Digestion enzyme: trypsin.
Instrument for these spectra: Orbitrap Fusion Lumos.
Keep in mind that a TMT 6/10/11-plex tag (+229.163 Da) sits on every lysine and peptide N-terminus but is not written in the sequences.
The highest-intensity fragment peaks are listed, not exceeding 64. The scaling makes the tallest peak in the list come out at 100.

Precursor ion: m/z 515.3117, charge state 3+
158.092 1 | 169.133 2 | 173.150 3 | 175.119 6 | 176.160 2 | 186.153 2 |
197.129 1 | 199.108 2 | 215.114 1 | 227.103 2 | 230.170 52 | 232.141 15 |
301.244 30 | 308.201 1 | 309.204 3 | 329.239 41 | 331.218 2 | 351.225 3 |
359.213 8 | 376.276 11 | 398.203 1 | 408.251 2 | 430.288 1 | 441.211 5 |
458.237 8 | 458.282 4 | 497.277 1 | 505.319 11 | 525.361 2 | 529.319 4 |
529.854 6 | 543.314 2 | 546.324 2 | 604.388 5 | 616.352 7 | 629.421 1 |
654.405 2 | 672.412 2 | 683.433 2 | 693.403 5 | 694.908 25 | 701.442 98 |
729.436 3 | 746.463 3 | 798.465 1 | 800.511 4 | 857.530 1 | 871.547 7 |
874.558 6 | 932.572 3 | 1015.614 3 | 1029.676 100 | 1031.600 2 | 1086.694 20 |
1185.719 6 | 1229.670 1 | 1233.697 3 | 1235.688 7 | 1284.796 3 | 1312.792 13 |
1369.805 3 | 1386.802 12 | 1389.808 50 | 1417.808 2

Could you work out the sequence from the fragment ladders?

Neutral mass 1542.913 Da (precursor m/z 515.3117, 3+).

Reading the y ions from the C-terminus, with water plus a proton (19.018) as the start:
y1 175.119: +156.101 = R
y2 232.141: +57.022 = G
y4 458.237: +226.096 = a gap that fits E + P (order open)
y(n) 1015.614: +557.377 = a gap, not read here
y(n) 1185.719: +170.105 = a gap that fits A + V, or G + L/I (order open)
MH+ minus the last y ion: 358.20 = E with the terminal +229.16

Series: b; read from: N-terminus; start: a proton (1.007):
b1 359.213: +358.206 = E with the terminal +229.16
b2 458.282: +99.069 = V
b3 529.319: +71.037 = A
b4 616.352: +87.033 = S
b5 729.436: +113.084 = L/I
b6 1086.694: +357.258 = K(+229.16)
b8 1312.792: +226.098 = a gap that fits E + P (order open)
b9 1369.805: +57.013 = G
End of the b ladder to MH+ - H2O: 156.10 = R

Sequence with mass gaps: EVASLK[226.098]GR. I and L are not distinguished.

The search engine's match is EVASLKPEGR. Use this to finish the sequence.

226.098: PE, 226.095 by calculation
Total: 1542.914 Da calculated, 1542.913 Da from the precursor.

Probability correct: 99%
Identified fragments: {"y1-NH3": 158.09, "y1": 175.12, "y2-NH3": 215.11, "cleaved tag": 230.17, "y2": 232.14, "a1": 331.22, "b1": 359.21, "y5++": 408.25, "a2": 430.29, "y4-NH3": 441.21, "y4": 458.24, "b2": 458.28, "b3": 529.32, "b4": 616.35, "a5": 701.44, "b5": 729.44, "y5-NH3": 798.47, "y7": 1015.61, "b6": 1086.69, "y9": 1185.72, "a8": 1284.80, "b8": 1312.79, "b9": 1369.81}